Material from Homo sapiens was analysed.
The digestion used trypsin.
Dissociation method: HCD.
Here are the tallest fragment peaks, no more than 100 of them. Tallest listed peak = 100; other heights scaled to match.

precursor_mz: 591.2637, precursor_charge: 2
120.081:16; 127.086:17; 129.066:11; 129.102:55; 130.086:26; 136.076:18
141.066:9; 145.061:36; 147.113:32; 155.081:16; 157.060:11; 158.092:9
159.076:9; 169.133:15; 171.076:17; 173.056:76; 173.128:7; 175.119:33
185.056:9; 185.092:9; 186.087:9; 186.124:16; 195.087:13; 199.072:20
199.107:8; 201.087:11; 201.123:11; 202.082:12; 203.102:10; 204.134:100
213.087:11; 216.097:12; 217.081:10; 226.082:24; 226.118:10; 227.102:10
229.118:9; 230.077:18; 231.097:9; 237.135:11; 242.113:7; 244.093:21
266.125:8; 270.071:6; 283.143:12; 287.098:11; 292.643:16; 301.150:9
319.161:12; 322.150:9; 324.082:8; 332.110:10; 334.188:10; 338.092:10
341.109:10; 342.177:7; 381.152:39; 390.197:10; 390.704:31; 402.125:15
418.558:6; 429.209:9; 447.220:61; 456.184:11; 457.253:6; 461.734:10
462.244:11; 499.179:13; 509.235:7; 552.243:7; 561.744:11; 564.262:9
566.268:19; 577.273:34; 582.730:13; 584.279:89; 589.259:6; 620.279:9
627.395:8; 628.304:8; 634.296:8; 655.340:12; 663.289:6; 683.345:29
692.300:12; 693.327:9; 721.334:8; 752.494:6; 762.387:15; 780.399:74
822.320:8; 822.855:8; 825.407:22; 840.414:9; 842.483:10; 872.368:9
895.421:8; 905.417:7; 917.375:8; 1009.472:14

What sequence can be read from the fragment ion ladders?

The precursor at m/z 591.2637, charge 2+, has a neutral mass of 1180.513 Da.

The y series goes from the C-terminus, and its starting value is water plus a proton (19.018):
y1 147.113: +128.095 = K
y2 204.134: +57.021 = G
y3 319.161: +115.027 = D
y4 390.197: +71.036 = A
y5 447.220: +57.023 = G
y6 584.279: +137.059 = H
y7 683.345: +99.066 = V
y8 780.399: +97.054 = P
y9 895.421: +115.022 = D
y10 1009.472: +114.051 = N
MH+ minus the last y ion: 172.05 = a mass that would fit D + G

Series: b; read from: N-terminus; start: a proton (1.007):
b? 173.056: +172.049 = a mass that would fit D + G
b? 287.098: +114.042 = N
b? 402.125: +115.027 = D
b? 499.179: +97.054 = P

Sequence with mass gaps: {172.049}NDPVHGADGK.

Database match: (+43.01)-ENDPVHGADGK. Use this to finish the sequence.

172.049 = (+43.01)-E (calculated 172.048)
Calculated mass 1180.511 Da; observed 1180.513 Da.

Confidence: almost certain, 99%
Ions assigned:
mz,ion
204.134,y2
584.279,y6
173.056,b1
780.399,y8
447.220,y5
129.102,y1-H2O
381.152,int HGAD
145.061,a1
577.273,int PVHGAD
147.113,y1
390.704,y8^2+
683.345,y7
130.086,y1-NH3
244.093,int GAD
566.268,y6-H2O
230.077,int ND
186.124,y2-H2O
292.643,y6^2+
402.125,b3
762.387,y8-H2O
1009.472,y10
195.087,int HG
499.179,b4
202.082,int ND-CO
319.161,y3
129.066,int GA
287.098,b2
462.244,int PVHGA
237.135,int VH
213.087,int DP
334.188,int PVH
390.197,y4
429.209,y5-H2O
301.150,y3-H2O
185.092,int DP-CO
895.421,y9
266.125,int HGA
342.177,y7^2+
270.071,b2-NH3